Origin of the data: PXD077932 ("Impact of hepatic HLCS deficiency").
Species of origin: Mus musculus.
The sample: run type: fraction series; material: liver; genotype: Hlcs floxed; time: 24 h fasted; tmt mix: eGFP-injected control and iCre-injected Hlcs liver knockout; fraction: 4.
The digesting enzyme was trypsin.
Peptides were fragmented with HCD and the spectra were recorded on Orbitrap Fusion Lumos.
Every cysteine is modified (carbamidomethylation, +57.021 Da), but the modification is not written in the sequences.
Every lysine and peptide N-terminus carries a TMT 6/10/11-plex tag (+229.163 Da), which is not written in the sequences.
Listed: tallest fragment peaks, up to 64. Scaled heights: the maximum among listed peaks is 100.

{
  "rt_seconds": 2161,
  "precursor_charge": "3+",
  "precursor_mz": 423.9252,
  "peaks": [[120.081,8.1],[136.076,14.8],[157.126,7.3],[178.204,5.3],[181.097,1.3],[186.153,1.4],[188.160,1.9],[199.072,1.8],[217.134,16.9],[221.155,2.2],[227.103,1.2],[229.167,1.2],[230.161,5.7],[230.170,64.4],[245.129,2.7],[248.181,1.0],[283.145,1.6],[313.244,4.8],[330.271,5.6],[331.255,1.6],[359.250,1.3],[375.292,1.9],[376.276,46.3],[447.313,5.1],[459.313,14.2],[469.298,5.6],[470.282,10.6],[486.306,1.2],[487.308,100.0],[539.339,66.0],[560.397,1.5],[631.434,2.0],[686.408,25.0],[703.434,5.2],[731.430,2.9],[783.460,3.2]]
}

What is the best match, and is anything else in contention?
GLSPFYK (99%)

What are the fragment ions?
120.081 = imm F, 136.076 = imm Y, 217.134 = internal-PF-CO, 230.170 = cleaved tag, 245.129 = internal-PF, 359.250 = y(1)-NH3, 376.276 = y(1), 459.313 = a(3), 469.298 = b(3)-H2O, 487.308 = b(3), 539.339 = y(2), 686.408 = y(3), 703.434 = a(5), 731.430 = b(5), 783.460 = y(4)

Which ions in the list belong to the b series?
b3 and b5.

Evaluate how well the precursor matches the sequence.
Calculated m/z: 423.9251; error: +0.2 ppm.